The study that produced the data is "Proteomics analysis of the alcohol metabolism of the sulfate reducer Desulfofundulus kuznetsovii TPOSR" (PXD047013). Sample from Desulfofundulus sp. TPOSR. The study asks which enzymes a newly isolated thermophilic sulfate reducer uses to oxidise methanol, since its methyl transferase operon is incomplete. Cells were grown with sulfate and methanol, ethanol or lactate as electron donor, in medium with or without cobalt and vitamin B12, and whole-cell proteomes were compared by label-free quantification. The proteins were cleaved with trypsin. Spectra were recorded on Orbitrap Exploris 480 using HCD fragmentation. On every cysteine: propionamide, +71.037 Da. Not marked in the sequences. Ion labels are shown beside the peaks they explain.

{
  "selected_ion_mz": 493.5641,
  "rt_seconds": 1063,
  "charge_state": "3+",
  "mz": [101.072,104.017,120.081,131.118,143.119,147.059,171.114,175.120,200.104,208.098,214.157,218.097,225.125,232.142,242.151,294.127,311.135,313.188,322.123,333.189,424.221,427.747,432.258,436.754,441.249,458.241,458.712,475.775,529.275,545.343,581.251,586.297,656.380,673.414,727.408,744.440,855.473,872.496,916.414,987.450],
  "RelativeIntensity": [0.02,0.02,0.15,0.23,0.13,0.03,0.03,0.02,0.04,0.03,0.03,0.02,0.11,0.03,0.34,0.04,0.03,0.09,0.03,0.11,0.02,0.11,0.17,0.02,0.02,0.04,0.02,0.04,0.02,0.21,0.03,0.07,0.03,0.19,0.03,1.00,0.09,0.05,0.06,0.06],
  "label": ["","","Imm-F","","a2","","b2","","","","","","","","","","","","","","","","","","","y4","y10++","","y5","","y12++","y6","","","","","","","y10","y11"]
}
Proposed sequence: GLFCAGDASGASSHK (0.99)
Mods: only the fixed ones
Elemental formula: C61H95N19O22S
Theoretical neutral mass: 1477.6620 Da
Matched intensity: 16%
Observed mass: 1477.670 Da
Looks chimeric with: LQAQLVTGR [z=2] - y1 175.12, y2 232.14, b2 242.15, b3 313.19, y3 333.19, y4 432.26, b4 441.25, y5 545.34, y7 744.44, y8 872.50